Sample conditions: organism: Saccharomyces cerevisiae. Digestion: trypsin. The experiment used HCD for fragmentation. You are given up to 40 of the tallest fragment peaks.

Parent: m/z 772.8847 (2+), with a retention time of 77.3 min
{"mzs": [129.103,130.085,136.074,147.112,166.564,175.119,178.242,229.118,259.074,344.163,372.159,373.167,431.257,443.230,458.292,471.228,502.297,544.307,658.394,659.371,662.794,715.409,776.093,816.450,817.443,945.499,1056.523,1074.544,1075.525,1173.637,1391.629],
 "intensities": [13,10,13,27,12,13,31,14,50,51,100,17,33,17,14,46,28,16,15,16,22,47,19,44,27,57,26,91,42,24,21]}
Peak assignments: 147.112 (y1), 431.257 (y4), 502.297 (y5), 658.394 (y7), 715.409 (y8), 816.450 (y9), 945.499 (y10), 1074.544 (y11), 259.074 (b2), 372.159 (b3), 471.228 (b4), 129.103 (y1-H2O), 130.085 (y1-NH3), 1056.523 (y11-H2O), 344.163 (a3), 443.230 (a4), 229.118 (int. VE)
Peptide matches: {"[Gln->pyro-Glu]-QM[Oxidation]IVEETGGVAGQVK": 0.99}
PTMs: cyclisation to pyroglutamate on the N-terminus and oxidation on M2; Elemental formula: C65H109N17O24S; Mass error: -0.2 ppm; Bonds covered: 10 of 14; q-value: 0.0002; Order taken from the database: Q1-M2, G9-V10, G12-V14